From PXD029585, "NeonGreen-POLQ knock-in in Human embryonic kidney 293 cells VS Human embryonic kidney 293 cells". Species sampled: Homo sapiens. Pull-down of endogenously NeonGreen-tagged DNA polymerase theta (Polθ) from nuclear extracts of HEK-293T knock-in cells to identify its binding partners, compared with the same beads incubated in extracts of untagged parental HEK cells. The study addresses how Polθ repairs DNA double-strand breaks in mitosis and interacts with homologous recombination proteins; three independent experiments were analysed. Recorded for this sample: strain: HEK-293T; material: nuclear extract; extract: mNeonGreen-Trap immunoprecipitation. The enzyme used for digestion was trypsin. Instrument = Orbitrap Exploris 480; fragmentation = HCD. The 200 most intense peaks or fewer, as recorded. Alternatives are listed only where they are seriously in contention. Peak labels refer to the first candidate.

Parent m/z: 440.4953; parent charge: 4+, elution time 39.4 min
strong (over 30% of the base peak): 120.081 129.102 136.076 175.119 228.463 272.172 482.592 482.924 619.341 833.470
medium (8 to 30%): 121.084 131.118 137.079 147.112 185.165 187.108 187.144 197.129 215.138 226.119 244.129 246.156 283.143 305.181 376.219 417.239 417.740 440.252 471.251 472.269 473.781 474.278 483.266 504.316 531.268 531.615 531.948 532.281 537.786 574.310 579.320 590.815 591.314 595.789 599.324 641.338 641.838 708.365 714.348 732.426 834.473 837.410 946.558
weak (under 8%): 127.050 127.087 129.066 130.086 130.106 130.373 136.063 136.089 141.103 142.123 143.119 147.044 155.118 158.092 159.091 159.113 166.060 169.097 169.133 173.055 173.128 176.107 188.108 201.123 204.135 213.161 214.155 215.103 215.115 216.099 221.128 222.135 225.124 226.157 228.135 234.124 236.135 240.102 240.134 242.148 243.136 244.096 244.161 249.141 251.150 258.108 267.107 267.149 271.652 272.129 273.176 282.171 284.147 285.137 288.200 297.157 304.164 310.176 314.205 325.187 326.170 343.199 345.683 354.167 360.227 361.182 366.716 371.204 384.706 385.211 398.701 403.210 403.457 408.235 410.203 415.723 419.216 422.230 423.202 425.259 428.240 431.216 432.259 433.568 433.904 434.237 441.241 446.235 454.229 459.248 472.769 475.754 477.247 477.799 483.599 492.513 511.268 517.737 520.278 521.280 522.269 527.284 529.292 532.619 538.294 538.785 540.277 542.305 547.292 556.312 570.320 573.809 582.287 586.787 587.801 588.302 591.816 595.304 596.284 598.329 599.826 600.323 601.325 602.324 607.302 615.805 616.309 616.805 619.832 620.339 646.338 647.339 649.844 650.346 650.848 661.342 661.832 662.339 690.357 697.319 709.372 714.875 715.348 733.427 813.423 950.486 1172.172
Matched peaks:
129.102 → y1-H2O+
130.086 → y1-NH3+
130.106 → y1-H2O+ isotope
147.112 → y1+
187.108 → y2-NH3+
204.135 → y2+
226.119 → b2-H2O+
236.135 → b4++
244.129 → b2+
271.652 → b5++
305.181 → y3+
310.176 → y6++
314.205 → internal-VIT
325.187 → b3-H2O+
326.170 → b3-NH3+
343.199 → b3+
366.716 → y7++
376.219 → y4+
385.211 → internal-GDVI
398.701 → b8-NH3++
408.235 → y8-H2O++
417.239 → y8++
417.740 → y8++ isotope
454.229 → b4-NH3+
471.251 → b4+
473.781 → y9++
504.316 → y5+
582.287 → b6-NH3+
599.324 → b6+
600.323 → b6+ isotope
601.325 → y6-H2O+
602.324 → y6-NH3+
619.341 → y6+
620.339 → y6+ isotope
697.319 → b7-NH3+
714.348 → b7+
715.348 → b7+ isotope
732.426 → y7+
733.427 → y7+ isotope
833.470 → y8+
834.473 → y8+ isotope
946.558 → y9+
Match: DKVQAGDVITIDKATGK [confident]
Chemical formula: C75H131N21O27 | Explained intensity: 25% | Bonds covered: 15 of 16 | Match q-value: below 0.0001 | Protein: RuvB-like 2 (RUVBL2, Q9Y230) | Protein's organism: Homo sapiens | Order taken from the database: D1-K2